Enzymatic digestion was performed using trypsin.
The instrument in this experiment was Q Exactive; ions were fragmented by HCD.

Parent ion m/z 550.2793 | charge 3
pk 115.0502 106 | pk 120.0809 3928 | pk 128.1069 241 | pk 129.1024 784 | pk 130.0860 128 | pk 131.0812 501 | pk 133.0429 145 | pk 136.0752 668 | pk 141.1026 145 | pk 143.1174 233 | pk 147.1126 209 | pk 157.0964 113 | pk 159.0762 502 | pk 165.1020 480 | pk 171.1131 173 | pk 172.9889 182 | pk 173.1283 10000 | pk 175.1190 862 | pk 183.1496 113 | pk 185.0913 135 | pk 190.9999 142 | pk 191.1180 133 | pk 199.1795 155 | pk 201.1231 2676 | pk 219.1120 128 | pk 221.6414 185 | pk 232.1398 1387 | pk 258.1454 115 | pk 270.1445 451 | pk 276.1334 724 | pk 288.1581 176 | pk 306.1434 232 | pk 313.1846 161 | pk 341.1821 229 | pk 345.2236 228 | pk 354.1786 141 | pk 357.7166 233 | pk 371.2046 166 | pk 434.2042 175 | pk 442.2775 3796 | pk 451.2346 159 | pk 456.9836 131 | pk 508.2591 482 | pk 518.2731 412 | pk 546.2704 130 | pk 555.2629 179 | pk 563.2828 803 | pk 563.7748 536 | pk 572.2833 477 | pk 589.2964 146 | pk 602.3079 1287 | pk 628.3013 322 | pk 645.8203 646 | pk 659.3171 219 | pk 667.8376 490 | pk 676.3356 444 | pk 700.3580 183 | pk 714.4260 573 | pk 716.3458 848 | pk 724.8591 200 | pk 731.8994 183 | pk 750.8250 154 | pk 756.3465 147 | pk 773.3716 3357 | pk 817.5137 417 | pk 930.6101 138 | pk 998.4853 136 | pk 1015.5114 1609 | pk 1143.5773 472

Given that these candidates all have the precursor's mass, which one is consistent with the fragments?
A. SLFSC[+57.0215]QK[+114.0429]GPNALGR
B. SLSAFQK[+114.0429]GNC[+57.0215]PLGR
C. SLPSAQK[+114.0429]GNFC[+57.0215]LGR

The answer is B. Match counts for b and y ions: 5 for A, 16 for B and 6 for C.

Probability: 99%
Marked peaks: y1 175.1190, y2 232.1398, y3 345.2236, y4 442.2775, y4(2+) 221.6414, y5 602.3079, y6 716.3458, y7 773.3716, y8 1015.5114, y8(2+) 508.2591, y9 1143.5773, y9(2+) 572.2833, y10(2+) 645.8203, y12(2+) 724.8591, b2 201.1231, b3 288.1581, y7-NH3 756.3465, y8-NH3 998.4853, y9-NH3(2+) 563.7748, b3-H2O 270.1445, b4-H2O 341.1821, a2 173.1283, int. SA-CO 131.0812, int. LG-CO 143.1174, int. SA 159.0762, int. LG 171.1131, int. AF-CO 191.1180, int. AF 219.1120, int. FQ 276.1334, int. SAF 306.1434, int. QK[+114.0429] 371.2046, int. SAFQ 434.2042, int. FQK[+114.0429] 518.2731, Imm-F 120.0809, Imm-C(cam) 133.0429